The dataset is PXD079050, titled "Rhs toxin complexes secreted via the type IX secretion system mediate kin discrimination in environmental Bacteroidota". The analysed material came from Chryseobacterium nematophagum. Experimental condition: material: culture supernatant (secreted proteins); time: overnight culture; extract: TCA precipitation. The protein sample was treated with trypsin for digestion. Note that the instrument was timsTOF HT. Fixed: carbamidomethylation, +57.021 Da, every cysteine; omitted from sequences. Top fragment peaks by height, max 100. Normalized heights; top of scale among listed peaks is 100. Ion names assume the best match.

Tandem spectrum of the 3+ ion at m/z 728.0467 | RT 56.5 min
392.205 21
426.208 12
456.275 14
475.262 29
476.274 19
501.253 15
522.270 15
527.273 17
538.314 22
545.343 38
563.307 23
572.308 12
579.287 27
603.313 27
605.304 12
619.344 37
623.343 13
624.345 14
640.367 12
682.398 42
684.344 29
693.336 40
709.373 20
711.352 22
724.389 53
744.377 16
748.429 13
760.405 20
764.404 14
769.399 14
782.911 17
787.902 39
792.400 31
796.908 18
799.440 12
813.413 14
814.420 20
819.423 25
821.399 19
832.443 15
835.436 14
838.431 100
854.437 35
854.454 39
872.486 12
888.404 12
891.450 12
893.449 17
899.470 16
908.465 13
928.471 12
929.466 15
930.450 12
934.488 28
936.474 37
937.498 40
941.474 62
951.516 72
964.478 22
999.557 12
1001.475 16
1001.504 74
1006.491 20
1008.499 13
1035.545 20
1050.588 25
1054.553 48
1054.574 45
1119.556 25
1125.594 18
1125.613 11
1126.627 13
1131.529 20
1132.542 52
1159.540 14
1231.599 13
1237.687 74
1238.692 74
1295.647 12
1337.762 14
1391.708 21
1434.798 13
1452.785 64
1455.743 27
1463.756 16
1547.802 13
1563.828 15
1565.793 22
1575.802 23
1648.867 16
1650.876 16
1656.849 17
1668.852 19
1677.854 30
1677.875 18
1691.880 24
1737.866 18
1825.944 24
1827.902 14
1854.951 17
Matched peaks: 476.27 (y(4)) | 623.34 (y(5)) | 724.39 (y(6)) | 838.43 (y(7)) | 951.52 (y(8)) | 1050.59 (y(9)) | 456.28 (b(4)) | 603.31 (b(5)) | 930.45 (b(8)) | 1001.50 (b(9)) | 501.25 (b(9)^2) | 1132.54 (b(10)) | 1231.60 (b(11)) | 821.40 (y(7)-17) | 934.49 (y(8)-17) | 392.21 (b(7)-18^2) | 937.50 (b(9)-64)
Match: DKVIM(+15.99)PTEAMVLNTFESIK, high, 99%
Calculated mass: 2181.1061 Da; Bond coverage: 10 of 18; Organism: Chryseobacterium nematophagum